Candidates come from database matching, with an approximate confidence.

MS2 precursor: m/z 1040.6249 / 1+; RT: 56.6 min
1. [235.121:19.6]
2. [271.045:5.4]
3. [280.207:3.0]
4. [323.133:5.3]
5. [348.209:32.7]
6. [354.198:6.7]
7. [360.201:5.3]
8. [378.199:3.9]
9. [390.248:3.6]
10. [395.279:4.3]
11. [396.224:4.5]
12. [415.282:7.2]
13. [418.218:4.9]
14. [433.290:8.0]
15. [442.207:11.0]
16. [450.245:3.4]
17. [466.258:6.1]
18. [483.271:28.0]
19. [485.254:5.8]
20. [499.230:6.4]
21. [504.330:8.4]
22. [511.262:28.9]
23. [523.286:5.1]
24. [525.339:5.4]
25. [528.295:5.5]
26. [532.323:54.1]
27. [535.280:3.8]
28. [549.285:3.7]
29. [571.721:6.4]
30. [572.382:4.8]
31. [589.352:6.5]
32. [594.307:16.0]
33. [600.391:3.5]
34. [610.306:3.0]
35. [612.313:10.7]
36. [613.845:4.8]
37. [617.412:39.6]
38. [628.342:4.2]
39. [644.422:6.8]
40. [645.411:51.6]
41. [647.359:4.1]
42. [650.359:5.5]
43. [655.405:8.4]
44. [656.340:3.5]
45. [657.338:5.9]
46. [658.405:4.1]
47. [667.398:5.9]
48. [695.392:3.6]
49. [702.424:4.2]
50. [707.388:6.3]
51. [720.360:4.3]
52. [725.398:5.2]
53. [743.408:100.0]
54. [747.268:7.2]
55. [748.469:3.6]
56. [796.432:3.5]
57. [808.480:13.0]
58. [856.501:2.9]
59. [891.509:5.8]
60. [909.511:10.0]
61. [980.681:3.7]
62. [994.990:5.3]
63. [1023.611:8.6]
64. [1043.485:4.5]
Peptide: ALLPHLYTL
Reliability: 99%
PTMs: none | Formula: C51H81N11O12 | Error: +10.6 ppm | Matched intensity: 57% | Cleavages seen: 7 of 8 | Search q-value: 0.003 | Source protein: Lysosomal alpha-glucosidase (GAA, P10253) | Residues: 704-712 | Organism: Homo sapiens | Neutral mass: 1039.618 Da
Labelled peaks: [(743.408, "y6"), (532.323, "b5"), (645.411, "b6"), (617.412, "a6"), (348.209, "internal-LPH"), (511.262, "internal-PHLY"), (808.480, "b7"), (612.313, "internal-PHLYT"), (909.511, "b8"), (1023.611, "p-NH3"), (504.330, "a5"), (891.509, "b8-H2O"), (725.398, "y6-H2O"), (396.224, "y3"), (395.279, "b4"), (628.342, "y5-H2O"), (378.199, "y3-H2O"), (856.501, "y7")]

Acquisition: Sampled organism(s): Homo sapiens. The study asks how interferon-alpha changes the HLA class I peptide repertoire presented by pancreatic beta cells, relevant to type 1 diabetes. This dataset holds the validation arm: HLA-I-bound peptides eluted from untreated primary human islet preparations from two non-diabetic donors, each injected twice. Conditions of this sample: material: pancreatic islets; clinical group: non-diabetic donor; treatment: none (untreated); extract: HLA class I-bound peptides (W6/32 immunoprecipitation). The peptides were measured without protease digestion. Mass spectrometer used: timsTOF SCP.